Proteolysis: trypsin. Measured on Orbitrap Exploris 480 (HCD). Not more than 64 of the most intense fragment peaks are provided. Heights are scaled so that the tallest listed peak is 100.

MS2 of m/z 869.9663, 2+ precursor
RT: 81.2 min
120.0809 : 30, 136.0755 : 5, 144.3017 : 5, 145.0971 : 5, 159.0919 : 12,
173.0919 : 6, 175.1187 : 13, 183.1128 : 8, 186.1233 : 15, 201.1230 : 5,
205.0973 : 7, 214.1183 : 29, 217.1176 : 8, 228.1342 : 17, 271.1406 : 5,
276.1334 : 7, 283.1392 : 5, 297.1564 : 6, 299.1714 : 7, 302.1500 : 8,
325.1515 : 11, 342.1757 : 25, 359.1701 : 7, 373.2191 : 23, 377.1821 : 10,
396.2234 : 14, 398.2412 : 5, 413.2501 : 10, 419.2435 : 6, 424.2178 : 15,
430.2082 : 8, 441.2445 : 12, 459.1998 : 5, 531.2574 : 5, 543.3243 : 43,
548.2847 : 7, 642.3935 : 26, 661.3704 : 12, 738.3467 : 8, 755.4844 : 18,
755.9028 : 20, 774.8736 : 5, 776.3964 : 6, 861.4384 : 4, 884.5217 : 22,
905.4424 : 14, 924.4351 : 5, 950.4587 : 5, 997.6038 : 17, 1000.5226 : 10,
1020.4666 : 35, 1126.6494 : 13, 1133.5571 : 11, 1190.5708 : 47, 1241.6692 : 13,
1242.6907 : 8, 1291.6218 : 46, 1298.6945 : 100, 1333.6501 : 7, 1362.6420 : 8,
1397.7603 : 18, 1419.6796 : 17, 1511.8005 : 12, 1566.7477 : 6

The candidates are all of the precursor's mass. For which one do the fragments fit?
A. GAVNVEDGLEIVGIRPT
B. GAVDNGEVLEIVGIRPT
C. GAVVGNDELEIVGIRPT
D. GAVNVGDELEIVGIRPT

D. Matching the b and y ions to the spectrum gives 13 for A, 9 for B, 11 for C and 15 for D.

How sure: 99%
Peak identities: y2 217.1176, y3 373.2191, y5 543.3243, y6 642.3935, y7 755.4844, y8 884.5217, y9 997.6038, y10 1126.6494, y11 1241.6692, y12 1298.6945, y13 1397.7603, y14 1511.8005, b3 228.1342, b4 342.1757, b5 441.2445, b4-17 325.1515, b5-17 424.2178, a5 413.2501, int VN-28 186.1233, int VN 214.1183, int NVG 271.1406